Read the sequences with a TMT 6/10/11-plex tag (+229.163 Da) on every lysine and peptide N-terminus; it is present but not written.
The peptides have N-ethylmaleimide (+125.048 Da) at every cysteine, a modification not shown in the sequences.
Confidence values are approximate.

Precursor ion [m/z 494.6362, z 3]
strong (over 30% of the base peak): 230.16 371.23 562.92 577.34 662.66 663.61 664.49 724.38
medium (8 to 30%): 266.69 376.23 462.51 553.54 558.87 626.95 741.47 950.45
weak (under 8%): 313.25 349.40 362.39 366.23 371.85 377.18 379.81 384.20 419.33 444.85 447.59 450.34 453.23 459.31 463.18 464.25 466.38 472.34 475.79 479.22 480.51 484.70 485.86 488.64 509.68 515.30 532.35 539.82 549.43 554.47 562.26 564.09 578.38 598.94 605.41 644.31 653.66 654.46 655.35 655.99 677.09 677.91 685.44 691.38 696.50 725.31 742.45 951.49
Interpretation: FSLFPERK, probability 99%
Mods: only the fixed ones
Chemical formula: C65[13C]8H114N14[15N]2O16
Calculated mass: 1480.8808 Da
Mass error: +4.0 ppm
Explained intensity: 24%
Cleavages seen: 6 of 7
Order taken from the database: P5-E6
Annotated peaks:
b4	724.38
b3	577.34
y7^2	553.54
y4-NH3	741.47
y1	376.23
y2^2	266.69
b6	950.45
y4^2	379.81
y3-NH3	644.31
b2	464.25
y2-NH3	515.30
b4 13C	725.31
b3 13C	578.38
y5^2	453.23
b6 13C	951.49
y4-NH3 13C	742.45
y2	532.35

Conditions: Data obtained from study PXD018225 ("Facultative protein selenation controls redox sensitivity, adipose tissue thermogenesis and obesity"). The sample is from Mus musculus. For digestion, trypsin was used. Mass spectrometer LTQ Orbitrap Velos, fragmentation CID. The fragment scans are low resolution (about ±0.5 m/z).